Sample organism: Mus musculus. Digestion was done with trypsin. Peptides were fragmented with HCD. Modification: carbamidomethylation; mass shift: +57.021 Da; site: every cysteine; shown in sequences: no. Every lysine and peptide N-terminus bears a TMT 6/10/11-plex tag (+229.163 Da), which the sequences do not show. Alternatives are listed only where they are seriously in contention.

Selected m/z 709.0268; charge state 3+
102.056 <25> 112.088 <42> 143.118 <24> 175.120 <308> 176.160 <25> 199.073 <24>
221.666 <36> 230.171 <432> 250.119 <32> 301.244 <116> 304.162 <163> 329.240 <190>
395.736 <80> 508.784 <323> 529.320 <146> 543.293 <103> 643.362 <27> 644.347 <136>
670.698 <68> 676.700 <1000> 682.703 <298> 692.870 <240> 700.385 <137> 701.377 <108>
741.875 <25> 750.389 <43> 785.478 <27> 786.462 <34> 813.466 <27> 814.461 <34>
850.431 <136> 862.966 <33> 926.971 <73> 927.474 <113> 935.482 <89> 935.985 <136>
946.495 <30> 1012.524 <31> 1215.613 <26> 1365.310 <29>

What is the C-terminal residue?
Arginine, written R.

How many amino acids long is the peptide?
The peptide is 14 residues long.

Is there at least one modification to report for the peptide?
Yes, it carries phosphorylation on S8.

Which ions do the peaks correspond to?
175.12 = y_1 +R; 304.16 = y_2 +E; 395.74 = y_4²⁺ +KE; 508.78 = y_6²⁺ +PE; 329.24 = b_1 +V; 529.32 = b_3 +AE; 643.36 = b_4 +N; 700.39 = b_5 +G; 813.47 = b_6 +L; 543.29 = y_7-H3PO4²⁺; 692.87 = y_10-H3PO4²⁺; 301.24 = a_1; 785.48 = a_6; 102.06 = imm. E; 112.09 = imm. R-NH3; 230.17 = cleaved tag

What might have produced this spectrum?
{"VAENGLES[Phospho]PEKEER": 0.99}

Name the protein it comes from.
Serine/threonine-protein kinase LMTK3 (Lmtk3, Q5XJV6), residues 940 to 953.

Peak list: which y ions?
y1, y2, y4 and y6.

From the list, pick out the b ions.
b1, b3, b4, b5 and b6.